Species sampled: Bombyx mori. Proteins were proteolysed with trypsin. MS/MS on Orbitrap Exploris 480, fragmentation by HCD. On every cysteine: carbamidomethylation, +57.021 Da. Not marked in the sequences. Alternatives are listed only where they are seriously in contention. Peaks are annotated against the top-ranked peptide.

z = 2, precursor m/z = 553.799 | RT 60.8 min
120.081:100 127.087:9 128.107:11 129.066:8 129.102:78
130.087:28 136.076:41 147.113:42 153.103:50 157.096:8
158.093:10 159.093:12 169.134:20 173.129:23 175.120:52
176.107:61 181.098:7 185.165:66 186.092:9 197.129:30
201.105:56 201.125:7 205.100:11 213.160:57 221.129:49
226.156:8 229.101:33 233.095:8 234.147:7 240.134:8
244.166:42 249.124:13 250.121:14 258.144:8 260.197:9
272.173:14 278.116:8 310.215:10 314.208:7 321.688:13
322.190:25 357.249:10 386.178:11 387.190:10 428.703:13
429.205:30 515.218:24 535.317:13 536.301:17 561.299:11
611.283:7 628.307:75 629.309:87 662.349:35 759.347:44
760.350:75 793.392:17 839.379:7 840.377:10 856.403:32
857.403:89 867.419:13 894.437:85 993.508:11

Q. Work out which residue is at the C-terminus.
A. R (arginine).

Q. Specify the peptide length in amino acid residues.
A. The peptide is 10 residues long.

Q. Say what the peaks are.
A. 175.120 is y(1), 561.299 is y(5), 662.349 is y(6), 793.392 is y(7), 894.437 is y(8), 993.508 is y(9), 213.160 is b(2), 314.208 is b(3), 158.093 is y(1)-NH3, 185.165 is a(2)

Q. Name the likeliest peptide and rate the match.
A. IVTMTTLGDR, 99%

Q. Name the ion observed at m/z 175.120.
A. The ion at m/z 175.120 is y(1), corresponding to the last residue (R), charge 1+.

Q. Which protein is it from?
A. hydroxymethylbilane synthase (A0A8R1WF70), residues 41 to 50.

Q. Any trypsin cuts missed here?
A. None.